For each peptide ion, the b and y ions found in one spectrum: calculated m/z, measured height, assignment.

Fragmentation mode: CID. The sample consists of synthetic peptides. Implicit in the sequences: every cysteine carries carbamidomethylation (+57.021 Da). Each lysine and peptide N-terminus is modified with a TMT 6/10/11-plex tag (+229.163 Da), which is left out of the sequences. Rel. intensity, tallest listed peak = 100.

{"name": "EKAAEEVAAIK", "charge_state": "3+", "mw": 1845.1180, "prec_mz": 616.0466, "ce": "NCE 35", "mz_values": [358.739,359.213,376.276,394.258,429.776,430.276,489.360,494.797,530.316,558.819,560.397,608.353,631.434,643.871,679.390,716.471,730.502,735.932,744.464,787.508,858.545,859.545,987.588,988.588,1059.625,1116.630,1130.662,1286.736], "intensity_values": [2,5,34,6,9,6,28,32,2,100,53,41,47,78,61,2,17,11,11,2,2,9,2,4,2,2,1,1], "label": ["b2^2","b1","y1","b3^2","b4^2","y6^2","y2","y7^2","y8^2","b6^2","y3","b7^2","y4","b8^2","b9^2","b2","y5","b10^2","y10^2","b3","b4","y6","b5","y7","y8","b6","y9","b8"]}

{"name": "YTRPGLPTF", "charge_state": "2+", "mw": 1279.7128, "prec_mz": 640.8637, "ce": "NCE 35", "mz_values": [267.134,364.187,393.234,394.227,402.732,444.751,459.274,477.271,494.281,507.800,558.324,631.345,650.382,787.446,804.457,888.494,917.541,1115.641], "intensity_values": [20,82,27,12,24,4,49,6,20,39,100,57,31,73,10,55,51,4], "label": ["y2","y3","b1","y7^2","b5^2","y8^2","b6^2","y4","b2","b7^2","b8^2","y6","b3","y7","b5","y8","b6","b8"]}

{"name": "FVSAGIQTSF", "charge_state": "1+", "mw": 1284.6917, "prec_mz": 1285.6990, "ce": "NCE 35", "mz_values": [377.239,476.307,563.339,634.376,691.398,804.482,810.399,909.468,932.540,1033.588,1120.620], "intensity_values": [9,27,30,34,77,85,3,5,100,58,43], "label": ["b1","b2","b3","b4","b5","b6","y8","y9","b7","b8","b9"]}

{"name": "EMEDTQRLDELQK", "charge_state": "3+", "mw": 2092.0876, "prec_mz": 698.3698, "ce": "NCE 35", "mz_values": [359.213,376.276,487.790,490.253,504.334,560.269,565.840,616.811,617.418,619.296,629.869,674.324,680.393,734.323,737.907,738.846,746.461,795.388,802.428,835.370,859.417,861.488,867.948,963.429,974.572], "intensity_values": [7,13,4,4,8,8,2,4,13,11,1,52,100,54,10,12,33,3,5,4,6,9,18,2,6], "label": ["b1","y1","y6^2","b2","y2","b7^2","y7^2","b8^2","y3","b3","y8^2","b9^2","y9^2","b4","y10^2","b10^2","y4","b11^2","y11^2","b5","b12^2","y5","y12^2","b6","y6"]}

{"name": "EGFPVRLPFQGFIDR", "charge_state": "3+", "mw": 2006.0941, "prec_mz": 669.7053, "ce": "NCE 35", "mz_values": [359.213,416.234,458.266,490.253,514.808,550.298,563.303,607.320,636.869,700.898,722.907,729.409,735.378,759.424,802.943,824.952,859.485,882.447,915.525,916.998,979.500,1092.584], "intensity_values": [3,3,12,2,3,1,16,5,3,6,8,11,3,3,18,20,8,4,1,100,16,6], "label": ["b1","b2","b6^2","y8^2","b7^2","y4","b3","y5","b9^2","b10^2","y12^2","b11^2","y6","b5","b12^2","y14^2","b13^2","y7","b6","b14^2","y8","y9"]}

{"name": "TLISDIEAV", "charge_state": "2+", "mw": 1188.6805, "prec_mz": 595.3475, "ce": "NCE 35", "mz_values": [189.123,318.166,546.277,557.386,633.309,759.445,872.529,1001.572,1072.609], "intensity_values": [20,20,10,40,10,20,50,100,20], "label": ["y2","y3","y5","b3","y6","b5","b6","b7","b8"]}

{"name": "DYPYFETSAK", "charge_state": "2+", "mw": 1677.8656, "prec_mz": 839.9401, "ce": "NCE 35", "mz_values": [345.197,376.276,447.313,508.260,534.345,586.313,605.313,635.393,667.845,764.435,768.377,911.504,915.445,1044.488,1074.567,1145.535,1171.620,1232.567,1303.604,1334.683], "intensity_values": [45,15,7,45,13,2,5,35,4,19,19,22,14,28,12,6,100,5,6,32], "label": ["b1","y1","y2","b2","y3","y8^2","b3","y4","y9^2","y5","b4","y6","b5","b6","y7","b7","y8","b8","b9","y9"]}

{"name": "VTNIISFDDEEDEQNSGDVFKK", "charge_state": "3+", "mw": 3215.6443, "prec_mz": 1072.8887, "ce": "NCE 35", "mz_values": [329.239,367.270,376.276,430.286,440.805,490.339,544.329,547.852,576.363,619.879,657.413,676.901,733.534,740.930,770.497,805.451,857.529,862.965,880.602,927.486,979.670,992.007,1004.598,1049.521,1094.697,1107.034,1119.625,1151.719,1180.568,1224.084,1234.652,1238.751,1280.626,1337.168,1352.794,1363.694,1394.190,1421.195,1444.714,1480.852,1492.737,1607.764,1609.895,1724.922,1736.806,1853.964,1864.865,1978.908,1983.007], "intensity_values": [9,3,28,8,10,82,40,5,13,19,54,18,26,16,68,100,26,35,38,26,34,46,12,49,9,11,45,28,22,63,53,24,49,12,24,17,14,31,46,4,13,37,15,4,11,1,4,3,1], "label": ["b1","y2^2","y1","b2","y3^2","y4^2","b3","y5^2","y6^2","y7^2","b4","y8^2","y2","y9^2","b5","y10^2","b6","y11^2","y3","y12^2","y4","y13^2","b7","y14^2","y5","y15^2","b8","y6","y16^2","y17^2","b9","y7","y18^2","y19^2","y8","b10","y20^2","b21^2","y21^2","y9","b11","b12","y10","y11","b13","y12","b14","b15","y13"]}

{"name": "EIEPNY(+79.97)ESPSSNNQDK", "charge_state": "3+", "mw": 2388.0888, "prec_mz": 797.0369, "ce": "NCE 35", "mz_values": [359.213,367.206,376.276,424.227,467.743,472.297,491.303,559.786,601.339,603.302,619.361,667.823,698.392,733.404,789.338,812.435,846.359,847.447,894.886,934.479,959.407,1015.949,1021.511,1055.465,1118.564,1184.507,1205.596,1271.539,1455.624,1656.699], "intensity_values": [5,3,28,6,13,10,31,100,35,66,22,10,6,38,21,12,2,14,14,10,7,3,8,14,15,44,4,61,4,1], "label": ["b1","y4^2","y1","y5^2","y6^2","b2","y2","y8^2","b3","y9^2","y3","y10^2","b4","y4","y11^2","b5","y12^2","y5","y13^2","y6","y14^2","y15^2","y7","b6","y8","b7","y9","b8","b10","b12"]}

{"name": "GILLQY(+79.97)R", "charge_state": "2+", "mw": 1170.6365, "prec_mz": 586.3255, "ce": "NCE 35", "mz_values": [175.119,287.192,400.276,418.149,513.360,546.207,626.444,659.291,754.502,772.375,885.459,997.532], "intensity_values": [1,5,7,2,12,100,10,7,11,10,2,5], "label": ["y1","b1","b2","y2","b3","y3","b4","y4","b5","y5","y6","b6"]}